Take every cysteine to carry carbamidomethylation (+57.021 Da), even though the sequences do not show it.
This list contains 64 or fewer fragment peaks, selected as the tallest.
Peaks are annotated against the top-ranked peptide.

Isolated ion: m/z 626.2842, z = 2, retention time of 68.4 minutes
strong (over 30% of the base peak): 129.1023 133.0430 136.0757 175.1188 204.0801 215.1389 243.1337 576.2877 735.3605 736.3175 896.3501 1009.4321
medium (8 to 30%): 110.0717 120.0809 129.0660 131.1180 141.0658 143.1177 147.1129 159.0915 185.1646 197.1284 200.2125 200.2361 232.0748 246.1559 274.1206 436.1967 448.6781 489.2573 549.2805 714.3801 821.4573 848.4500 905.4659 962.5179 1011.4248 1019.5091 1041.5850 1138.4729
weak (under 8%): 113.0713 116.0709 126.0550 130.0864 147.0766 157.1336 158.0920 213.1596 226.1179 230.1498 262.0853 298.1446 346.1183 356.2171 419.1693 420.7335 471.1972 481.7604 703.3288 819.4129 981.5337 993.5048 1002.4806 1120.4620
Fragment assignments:
mz,ion
175.1188,y1
246.1559,y2
489.2573,y4
576.2877,y5
736.3175,y6
896.3501,y7
448.6781,y7^2
1009.4321,y8
1138.4729,y9
243.1337,b2
356.2171,b3
158.0920,y1-NH3
1120.4620,y9-H2O
215.1389,a2
274.1206,internal IC
133.0430,immonium C(cam)
159.0915,immonium W
Leading candidate: IEICCSGWAR (near certain, 99%)
PTMs: only the fixed ones; Precursor mass error: +0.2 ppm; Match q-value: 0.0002

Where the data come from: The sample originates from Tenebrio molitor. Recorded for this sample: material: ovary; time: 1 days post-eclosion. Proteolysis was carried out with trypsin. Fragment spectra were generated by HCD and measured on Q Exactive HF.